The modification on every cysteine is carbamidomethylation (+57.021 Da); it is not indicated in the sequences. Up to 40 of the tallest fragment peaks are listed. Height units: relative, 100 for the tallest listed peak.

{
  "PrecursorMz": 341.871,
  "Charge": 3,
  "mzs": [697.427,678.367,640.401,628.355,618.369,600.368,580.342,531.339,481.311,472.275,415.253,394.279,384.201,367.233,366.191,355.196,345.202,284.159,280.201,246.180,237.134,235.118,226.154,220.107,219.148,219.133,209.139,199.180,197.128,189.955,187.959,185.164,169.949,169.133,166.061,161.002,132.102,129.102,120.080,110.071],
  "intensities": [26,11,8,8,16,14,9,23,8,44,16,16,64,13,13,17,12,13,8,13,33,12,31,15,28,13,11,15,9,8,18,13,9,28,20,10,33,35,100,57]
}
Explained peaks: 110.071 [imm. H]; 120.080 [imm. F]; 132.102 [y1]; 219.133 [y2]; 219.148 [a2]; 284.159 [int. PVS]; 366.191 [b3-H2O]; 384.201 [b3]; 415.253 [y4]; 640.401 [y6]
Best hit: FVHPKPVSL [0.99]
Chemical formula: C50H78N12O11 | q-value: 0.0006 | Source protein: MLX-interacting protein (MLXIP, Q9HAP2) | Order taken from the database: F1-H3, P4-K5, P6-V7

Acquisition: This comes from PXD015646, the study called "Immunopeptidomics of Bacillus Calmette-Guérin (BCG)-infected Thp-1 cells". Conditions of this sample: organism: Homo sapiens infected with Mycobacterium bovis BCG; strain: THP-1; material: macrophage-like cells (PMA-differentiated); treatment: infection with BCG-GFP; extract: HLA class I-bound peptides (W6/32 immunoprecipitation); fraction: pooled odd HPLC fractions. These peptides were analyzed without prior protease digestion. Mass spectrometer used: Orbitrap Fusion Lumos.